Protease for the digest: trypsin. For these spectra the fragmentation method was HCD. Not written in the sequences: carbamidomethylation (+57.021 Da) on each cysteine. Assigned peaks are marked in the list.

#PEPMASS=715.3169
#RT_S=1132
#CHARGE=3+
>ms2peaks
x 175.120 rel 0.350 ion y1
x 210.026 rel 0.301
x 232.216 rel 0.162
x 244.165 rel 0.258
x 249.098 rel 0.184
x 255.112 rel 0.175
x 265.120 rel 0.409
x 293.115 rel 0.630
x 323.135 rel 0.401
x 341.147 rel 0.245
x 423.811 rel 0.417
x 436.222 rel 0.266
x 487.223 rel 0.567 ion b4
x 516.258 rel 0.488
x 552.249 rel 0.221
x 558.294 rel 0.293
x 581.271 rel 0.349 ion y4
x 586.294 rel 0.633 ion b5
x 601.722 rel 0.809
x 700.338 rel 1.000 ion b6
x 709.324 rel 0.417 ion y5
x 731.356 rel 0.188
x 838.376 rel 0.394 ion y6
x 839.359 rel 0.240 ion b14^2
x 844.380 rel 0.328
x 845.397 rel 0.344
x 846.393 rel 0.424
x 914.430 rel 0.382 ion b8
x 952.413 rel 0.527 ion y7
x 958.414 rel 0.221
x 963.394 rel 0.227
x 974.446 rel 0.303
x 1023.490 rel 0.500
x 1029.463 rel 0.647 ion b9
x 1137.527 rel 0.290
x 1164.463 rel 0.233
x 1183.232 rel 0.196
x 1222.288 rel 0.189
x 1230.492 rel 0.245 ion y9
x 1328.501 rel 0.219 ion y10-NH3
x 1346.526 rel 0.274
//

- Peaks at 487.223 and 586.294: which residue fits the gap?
  Delta = 99.071; match: valine (V) (residue mass 99.068).

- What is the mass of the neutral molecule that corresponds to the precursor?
  Mass (neutral) 2142.929 Da, computed as (m/z − 1.00728) × 3.

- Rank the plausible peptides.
  RTDNVNVDDYNEQNYER (confident)

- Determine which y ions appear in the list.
  y1, y4, y5, y6, y7 and y9.